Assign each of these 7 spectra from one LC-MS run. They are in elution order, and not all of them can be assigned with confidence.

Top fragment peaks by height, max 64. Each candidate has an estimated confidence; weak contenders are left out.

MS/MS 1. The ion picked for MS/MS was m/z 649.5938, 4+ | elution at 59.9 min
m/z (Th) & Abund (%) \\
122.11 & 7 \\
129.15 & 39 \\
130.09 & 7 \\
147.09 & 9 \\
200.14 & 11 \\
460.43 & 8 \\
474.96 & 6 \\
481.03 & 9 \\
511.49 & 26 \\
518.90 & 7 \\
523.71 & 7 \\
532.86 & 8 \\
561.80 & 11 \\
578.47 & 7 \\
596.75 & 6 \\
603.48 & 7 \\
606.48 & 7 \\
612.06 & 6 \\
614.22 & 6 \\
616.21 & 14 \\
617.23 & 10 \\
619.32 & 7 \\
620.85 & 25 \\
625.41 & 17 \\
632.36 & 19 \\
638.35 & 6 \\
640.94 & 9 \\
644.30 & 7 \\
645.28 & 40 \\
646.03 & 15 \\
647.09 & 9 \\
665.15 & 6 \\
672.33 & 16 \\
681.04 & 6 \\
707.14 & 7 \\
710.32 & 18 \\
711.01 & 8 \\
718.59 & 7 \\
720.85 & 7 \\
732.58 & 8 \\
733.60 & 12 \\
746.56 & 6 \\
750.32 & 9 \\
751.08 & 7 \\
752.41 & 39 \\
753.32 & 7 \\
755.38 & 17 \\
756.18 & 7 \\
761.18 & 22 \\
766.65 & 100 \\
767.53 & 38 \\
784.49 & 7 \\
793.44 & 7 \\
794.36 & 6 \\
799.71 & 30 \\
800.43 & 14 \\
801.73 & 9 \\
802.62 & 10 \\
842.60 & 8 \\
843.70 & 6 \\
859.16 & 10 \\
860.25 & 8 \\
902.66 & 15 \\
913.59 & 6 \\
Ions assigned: 766.65 is y14(2+), 645.28 is p-18(4+), 129.15 is y1-18, 799.71 is y22(3+), 511.49 is y14(3+), 710.32 is y20(3+), 625.41 is p-98(4+), 672.33 is y6, 902.66 is y17(2+), 800.43 is y7, 200.14 is b2, 561.80 is b16(3+), 859.16 is y16(2+), 147.09 is y1, 481.03 is b14(3+), 460.43 is y4, 720.85 is b14(2+), 578.47 is y10(2+), 603.48 is b13-98(2+)
Match: AKTS(+79.97)PVKSNAPAAHLEIKPDELAK
Assignment confidence: more likely than not, 80%
Alternative assignments: AKT(+79.97)SPVKSNAPAAHLEIKPDELAK [less likely, 10%]
Localization is not certain.
Protein match: SPATS2-like protein (Spats2l, Q91WJ7); Organism: Mus musculus; Precursor neutral mass: 2594.346 Da

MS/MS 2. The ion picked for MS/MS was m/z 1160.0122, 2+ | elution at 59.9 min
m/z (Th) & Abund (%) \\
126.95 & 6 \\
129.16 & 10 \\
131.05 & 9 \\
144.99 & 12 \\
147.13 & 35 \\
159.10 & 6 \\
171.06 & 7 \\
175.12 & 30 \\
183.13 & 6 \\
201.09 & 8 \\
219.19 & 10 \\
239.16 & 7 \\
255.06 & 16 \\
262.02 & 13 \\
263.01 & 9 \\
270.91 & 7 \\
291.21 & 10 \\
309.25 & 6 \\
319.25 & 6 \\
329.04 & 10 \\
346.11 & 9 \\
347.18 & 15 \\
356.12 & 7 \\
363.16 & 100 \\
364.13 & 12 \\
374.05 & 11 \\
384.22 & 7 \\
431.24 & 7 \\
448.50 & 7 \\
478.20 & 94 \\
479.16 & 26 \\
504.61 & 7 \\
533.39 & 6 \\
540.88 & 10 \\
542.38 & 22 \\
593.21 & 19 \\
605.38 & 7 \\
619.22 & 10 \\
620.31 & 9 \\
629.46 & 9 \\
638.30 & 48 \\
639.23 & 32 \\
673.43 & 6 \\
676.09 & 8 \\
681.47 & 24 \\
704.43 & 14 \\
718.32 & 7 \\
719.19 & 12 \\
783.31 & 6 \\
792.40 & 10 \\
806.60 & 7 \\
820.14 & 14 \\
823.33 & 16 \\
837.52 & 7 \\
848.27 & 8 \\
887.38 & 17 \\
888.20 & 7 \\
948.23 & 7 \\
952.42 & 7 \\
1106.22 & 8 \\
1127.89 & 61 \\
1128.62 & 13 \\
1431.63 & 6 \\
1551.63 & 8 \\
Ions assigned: 363.16 is y3, 478.20 is y4, 175.12 is y1, 479.16 is y4 M+1, 593.21 is y5, 887.38 is y7, 820.14 is b8, 262.02 is y2, 364.13 is y3 M+1, 719.19 is b7, 374.05 is b4, 346.11 is a4 or y3-17, 131.05 is a2, 356.12 is b4-18, 431.24 is b5, 888.20 is y7 M+1, 948.23 is b9, 1431.63 is b13, 159.10 is b2
Match: TGSQGQC(+57.02)TQVRVEFM(+15.99)DDTSR picked at isotope +1
Assignment confidence: almost certain, 99%
Alternative assignments: -
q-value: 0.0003; Protein match: Small ribosomal subunit protein eS28 (Rps28, P62858); Organism: Mus musculus; Precursor neutral mass: 2318.010 Da (M+1 peak)

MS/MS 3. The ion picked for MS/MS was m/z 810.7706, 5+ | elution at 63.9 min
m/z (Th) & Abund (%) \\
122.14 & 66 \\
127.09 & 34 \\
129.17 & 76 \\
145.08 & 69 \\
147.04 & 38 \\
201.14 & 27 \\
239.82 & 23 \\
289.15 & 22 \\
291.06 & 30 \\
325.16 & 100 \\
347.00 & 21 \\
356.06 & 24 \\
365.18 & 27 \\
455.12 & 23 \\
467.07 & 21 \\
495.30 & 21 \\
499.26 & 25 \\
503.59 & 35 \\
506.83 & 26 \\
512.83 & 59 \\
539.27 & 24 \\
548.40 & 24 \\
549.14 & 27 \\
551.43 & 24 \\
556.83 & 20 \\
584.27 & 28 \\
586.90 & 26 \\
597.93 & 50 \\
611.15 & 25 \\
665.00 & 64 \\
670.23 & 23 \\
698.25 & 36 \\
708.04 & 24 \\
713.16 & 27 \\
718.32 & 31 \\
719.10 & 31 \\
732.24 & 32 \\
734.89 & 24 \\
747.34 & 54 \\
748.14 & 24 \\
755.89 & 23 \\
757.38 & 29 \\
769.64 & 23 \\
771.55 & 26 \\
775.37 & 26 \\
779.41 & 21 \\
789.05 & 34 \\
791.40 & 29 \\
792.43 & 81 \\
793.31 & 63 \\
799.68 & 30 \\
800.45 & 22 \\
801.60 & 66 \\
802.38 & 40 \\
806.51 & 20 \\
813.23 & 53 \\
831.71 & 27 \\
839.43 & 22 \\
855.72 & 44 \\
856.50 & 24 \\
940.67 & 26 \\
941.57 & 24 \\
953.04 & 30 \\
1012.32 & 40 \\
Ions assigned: 129.17 is b3(2+) or b2, 512.83 is b11(2+), 813.23 is y7, 597.93 is b13(2+), 1012.32 is y9, 698.25 is y6, 732.24 is b23(3+), 771.55 is y14(2+), 506.83 is y9(2+), 548.40 is b12(2+), 670.23 is y12(2+)
Match: GAKPNDPGSAEAVEGSKPEEVGSEQGDSVLDAQDGDDHVR picked at isotope +1
Assignment confidence: highly likely, 90%
Alternative assignments: -
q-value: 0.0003; Protein match: DNA helicase B (Helb, Q6NVF4); Organism: Mus musculus; Precursor neutral mass: 4048.817 Da (M+1 peak)

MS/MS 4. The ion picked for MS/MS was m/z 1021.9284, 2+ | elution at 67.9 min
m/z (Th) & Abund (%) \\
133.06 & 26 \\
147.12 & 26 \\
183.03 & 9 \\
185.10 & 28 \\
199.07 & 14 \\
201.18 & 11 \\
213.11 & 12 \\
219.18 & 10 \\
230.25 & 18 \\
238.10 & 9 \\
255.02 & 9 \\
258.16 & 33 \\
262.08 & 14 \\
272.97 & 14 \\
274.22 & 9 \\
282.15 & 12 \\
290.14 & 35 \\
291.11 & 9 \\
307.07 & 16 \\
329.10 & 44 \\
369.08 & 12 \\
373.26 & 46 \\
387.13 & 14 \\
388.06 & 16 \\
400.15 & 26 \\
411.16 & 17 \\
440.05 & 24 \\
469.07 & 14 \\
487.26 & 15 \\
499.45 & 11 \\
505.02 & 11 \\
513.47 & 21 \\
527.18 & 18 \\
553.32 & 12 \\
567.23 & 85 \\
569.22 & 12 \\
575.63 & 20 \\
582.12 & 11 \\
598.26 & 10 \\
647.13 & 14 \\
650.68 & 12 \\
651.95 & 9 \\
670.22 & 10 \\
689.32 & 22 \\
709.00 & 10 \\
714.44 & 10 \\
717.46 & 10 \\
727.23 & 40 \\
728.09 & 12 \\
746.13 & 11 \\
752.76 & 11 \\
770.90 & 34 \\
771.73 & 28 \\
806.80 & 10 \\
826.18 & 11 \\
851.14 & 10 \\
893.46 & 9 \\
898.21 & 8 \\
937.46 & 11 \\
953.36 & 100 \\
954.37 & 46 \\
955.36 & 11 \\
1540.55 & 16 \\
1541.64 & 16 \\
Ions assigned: 953.36 is y7, 567.23 is y4, 373.26 is b3, 954.37 is y7 M+1, 727.23 is y5, 290.14 is y2-17, 770.90 is y13(2+), 185.10 is a2, 147.12 is y1, 1541.64 is y13 M+1, 307.07 is y2, 1540.55 is y13, 728.09 is y5 M+1, 213.11 is b2
Match: VLC(+57.02)EPC(+57.02)AASTPEC(+57.02)PYC(+57.02)K picked at isotope +1
Assignment confidence: almost certain, 99%
Alternative assignments: -
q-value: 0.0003; Protein match: Putative E3 ubiquitin-protein ligase UNKL (Unkl, Q5FWH2); Organism: Mus musculus; Precursor neutral mass: 2041.842 Da (M+1 peak)

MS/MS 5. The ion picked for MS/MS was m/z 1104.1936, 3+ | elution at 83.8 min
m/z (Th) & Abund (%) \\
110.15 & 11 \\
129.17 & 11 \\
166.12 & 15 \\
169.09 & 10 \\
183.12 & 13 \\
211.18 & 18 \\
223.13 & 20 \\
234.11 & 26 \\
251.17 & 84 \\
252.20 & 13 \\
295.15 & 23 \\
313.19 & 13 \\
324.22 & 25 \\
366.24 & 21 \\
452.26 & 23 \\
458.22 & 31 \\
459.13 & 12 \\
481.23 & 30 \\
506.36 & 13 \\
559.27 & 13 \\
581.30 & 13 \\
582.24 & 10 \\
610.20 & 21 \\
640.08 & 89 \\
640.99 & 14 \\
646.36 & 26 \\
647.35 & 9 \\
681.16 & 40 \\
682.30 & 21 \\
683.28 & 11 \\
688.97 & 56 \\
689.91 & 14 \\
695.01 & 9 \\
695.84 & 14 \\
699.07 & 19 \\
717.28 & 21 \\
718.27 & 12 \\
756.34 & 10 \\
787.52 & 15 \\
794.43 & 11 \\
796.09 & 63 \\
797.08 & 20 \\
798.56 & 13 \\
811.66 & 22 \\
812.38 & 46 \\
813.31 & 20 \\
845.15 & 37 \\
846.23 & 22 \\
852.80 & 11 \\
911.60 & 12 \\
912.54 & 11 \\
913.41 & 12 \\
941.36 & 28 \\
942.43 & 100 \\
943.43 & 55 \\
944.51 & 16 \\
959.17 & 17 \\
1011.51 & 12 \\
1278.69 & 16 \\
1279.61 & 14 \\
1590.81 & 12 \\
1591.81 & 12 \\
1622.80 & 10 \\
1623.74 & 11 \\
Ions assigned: 942.43 is y9, 251.17 is b2, 796.09 is y16-98(2+) or y15(2+), 688.97 is y13(2+), 943.43 is y9 M+1, 812.38 is b7, 681.16 is b6, 845.15 is y16(2+), 458.22 is y4, 481.23 is b4, 941.36 is b8, 646.36 is y6, 610.20 is b5, 717.28 is y7, 682.30 is b6 M+1, 366.24 is b3, 223.13 is a2, 813.31 is b7 M+1, 699.07 is b12(2+), 959.17 is b17-18(2+), 1278.69 is y13-98, 787.52 is y15-18(2+), 1279.61 is y12, 506.36 is y10-98(2+), 559.27 is y5, 1011.51 is y10-98, 718.27 is y7 M+1, 459.13 is y4 M+1, 1590.81 is y16-98 or y29-17(2+), 1623.74 is b14 M+1, 110.15 is immonium H, 1622.80 is b14, 647.35 is y6 M+1
Match: LHDDEAMETEKPLLPSQPAVS(+79.97)PQASTPVSR
Assignment confidence: almost certain, 98%
Alternative assignments: -
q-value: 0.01; Precursor neutral mass: 3309.559 Da

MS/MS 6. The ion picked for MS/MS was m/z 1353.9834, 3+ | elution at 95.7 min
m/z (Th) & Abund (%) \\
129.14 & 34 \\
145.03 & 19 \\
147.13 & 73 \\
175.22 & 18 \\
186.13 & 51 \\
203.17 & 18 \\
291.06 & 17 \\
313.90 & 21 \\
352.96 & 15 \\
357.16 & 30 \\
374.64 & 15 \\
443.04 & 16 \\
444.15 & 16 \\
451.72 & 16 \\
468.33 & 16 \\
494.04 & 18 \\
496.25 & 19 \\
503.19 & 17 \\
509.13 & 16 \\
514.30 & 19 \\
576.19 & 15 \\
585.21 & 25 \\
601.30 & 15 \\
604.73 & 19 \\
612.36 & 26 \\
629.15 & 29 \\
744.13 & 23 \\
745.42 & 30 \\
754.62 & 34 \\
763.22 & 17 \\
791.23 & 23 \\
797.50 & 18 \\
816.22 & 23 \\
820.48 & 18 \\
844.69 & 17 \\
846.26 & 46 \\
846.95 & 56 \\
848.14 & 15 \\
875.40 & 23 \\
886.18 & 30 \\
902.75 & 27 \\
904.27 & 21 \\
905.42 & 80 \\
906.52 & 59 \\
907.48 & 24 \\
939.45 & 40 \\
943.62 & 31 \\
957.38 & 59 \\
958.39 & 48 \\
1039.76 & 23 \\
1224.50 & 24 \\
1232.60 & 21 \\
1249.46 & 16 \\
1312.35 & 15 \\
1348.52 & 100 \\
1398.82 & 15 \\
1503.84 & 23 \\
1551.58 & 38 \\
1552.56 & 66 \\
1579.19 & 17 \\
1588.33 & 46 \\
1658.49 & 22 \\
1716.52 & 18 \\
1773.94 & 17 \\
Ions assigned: 147.13 is y1, 957.38 is b11, 846.26 is y14(2+), 939.45 is b11-18 or b20(2+), 1551.58 is y27(2+), 129.14 is y1-18, 754.62 is y12(2+), 357.16 is y3-17, 886.18 is b10, 629.15 is b7, 744.13 is b8, 514.30 is b6, 496.25 is b6-18, 503.19 is y4, 443.04 is b5, 601.30 is a7
Match: EGAGKADDAAAPALETQPQGDEEDIASRYPTLWTEQVK picked at isotope +2
Assignment confidence: highly likely, 85%
Alternative assignments: -
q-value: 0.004; Protein match: SPARC-related modular calcium-binding protein 2 (Smoc2, Q8CD91); Organism: Mus musculus; Precursor neutral mass: 4058.928 Da (M+2 peak)

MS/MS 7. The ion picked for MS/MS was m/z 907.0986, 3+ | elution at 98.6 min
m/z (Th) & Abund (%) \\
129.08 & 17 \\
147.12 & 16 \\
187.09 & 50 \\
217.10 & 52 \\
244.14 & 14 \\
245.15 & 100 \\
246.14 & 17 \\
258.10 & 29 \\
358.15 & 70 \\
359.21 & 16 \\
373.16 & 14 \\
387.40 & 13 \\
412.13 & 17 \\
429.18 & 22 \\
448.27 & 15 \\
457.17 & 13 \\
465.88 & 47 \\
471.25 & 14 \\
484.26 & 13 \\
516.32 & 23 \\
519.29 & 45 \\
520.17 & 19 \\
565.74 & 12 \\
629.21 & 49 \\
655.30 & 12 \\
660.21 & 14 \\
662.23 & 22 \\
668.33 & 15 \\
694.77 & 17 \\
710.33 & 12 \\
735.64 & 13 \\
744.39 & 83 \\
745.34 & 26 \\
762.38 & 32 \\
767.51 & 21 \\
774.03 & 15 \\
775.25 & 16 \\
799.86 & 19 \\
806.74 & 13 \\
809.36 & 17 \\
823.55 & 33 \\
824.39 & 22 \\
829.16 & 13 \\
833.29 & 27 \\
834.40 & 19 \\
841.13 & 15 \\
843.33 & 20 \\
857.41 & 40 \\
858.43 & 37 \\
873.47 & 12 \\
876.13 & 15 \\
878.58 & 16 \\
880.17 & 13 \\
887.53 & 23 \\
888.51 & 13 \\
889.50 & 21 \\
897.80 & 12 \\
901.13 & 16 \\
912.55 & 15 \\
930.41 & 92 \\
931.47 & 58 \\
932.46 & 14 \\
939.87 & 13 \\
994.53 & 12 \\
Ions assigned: 744.39 is y7, 187.09 is a2, 629.21 is y6, 857.41 is y8, 745.34 is y7 M+1, 516.32 is y5, 775.25 is b12(2+)
Match: TLPC(+57.02)LHTYC(+57.02)QDC(+57.02)LAQLDIGGQVR picked at isotope +1
Assignment confidence: more likely than not, 75%
Alternative assignments: -
Precursor neutral mass: 2718.274 Da (M+1 peak)

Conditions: Origin (species): Mus musculus. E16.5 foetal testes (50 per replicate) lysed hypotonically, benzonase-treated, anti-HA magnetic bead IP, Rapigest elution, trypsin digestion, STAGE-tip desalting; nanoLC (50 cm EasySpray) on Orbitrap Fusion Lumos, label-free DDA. Sample conditions: material: foetal testis; time: embryonic day 16.5; genotype: wild type; treatment: benzonase; extract: anti-HA immunoprecipitation. Digestion: trypsin. MS instrument: Orbitrap Fusion Lumos | fragmentation: HCD. MS2 resolution: low (0.5 m/z tolerance).